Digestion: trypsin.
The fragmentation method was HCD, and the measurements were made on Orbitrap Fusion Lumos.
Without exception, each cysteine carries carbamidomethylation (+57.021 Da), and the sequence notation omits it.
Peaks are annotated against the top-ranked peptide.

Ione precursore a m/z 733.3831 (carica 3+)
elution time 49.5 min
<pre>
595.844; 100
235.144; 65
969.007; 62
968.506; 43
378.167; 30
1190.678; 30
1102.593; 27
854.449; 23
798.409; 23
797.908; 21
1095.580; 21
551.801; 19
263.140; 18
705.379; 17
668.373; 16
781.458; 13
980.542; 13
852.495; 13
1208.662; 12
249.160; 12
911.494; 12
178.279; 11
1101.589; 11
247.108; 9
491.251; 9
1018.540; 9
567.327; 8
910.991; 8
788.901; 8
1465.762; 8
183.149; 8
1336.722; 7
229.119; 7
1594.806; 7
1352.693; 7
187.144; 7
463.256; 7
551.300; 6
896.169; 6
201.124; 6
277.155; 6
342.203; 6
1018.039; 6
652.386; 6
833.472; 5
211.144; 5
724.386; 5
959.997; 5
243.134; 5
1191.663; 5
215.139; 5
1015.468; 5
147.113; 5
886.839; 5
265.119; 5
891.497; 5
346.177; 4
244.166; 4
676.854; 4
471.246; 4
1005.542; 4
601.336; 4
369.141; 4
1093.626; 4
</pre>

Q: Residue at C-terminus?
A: The residue is lysine (K).

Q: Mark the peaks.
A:
147.113 → y1
187.144 → int. LT-28
201.124 → int. DL-28
215.139 → int. LT
229.119 → int. DL
235.144 → a2
243.134 → int. IE
247.108 → int. TY-18
263.140 → b2
265.119 → int. TY
342.203 → int. DLI
378.167 → b3
463.256 → a4
471.246 → int. DLIE
491.251 → b4
567.327 → y4
668.373 → y5
724.386 → y12-18^2
781.458 → y6
788.901 → y13-18^2
797.908 → y13^2
798.409 → y13^2 iso1
852.495 → y7
854.449 → y14^2
910.991 → y15^2
911.494 → y15^2 iso1
959.997 → y16-17^2
968.506 → y16^2
969.007 → y16^2 iso1
1018.039 → y17^2
1018.540 → y17^2 iso1
1095.580 → y9
1208.662 → y10
1336.722 → y11
1465.762 → y12
1594.806 → y13

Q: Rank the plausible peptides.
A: YVDLIEEQLNEALTTYRK, 99%

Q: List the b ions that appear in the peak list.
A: b2, b3 and b4.

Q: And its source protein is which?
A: Rapamycin-insensitive companion of mTOR (RICTOR, Q6R327, Homo sapiens), residues 839 to 856 (other genes whose proteins hold it: 1).

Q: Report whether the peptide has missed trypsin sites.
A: missed=1; after R17.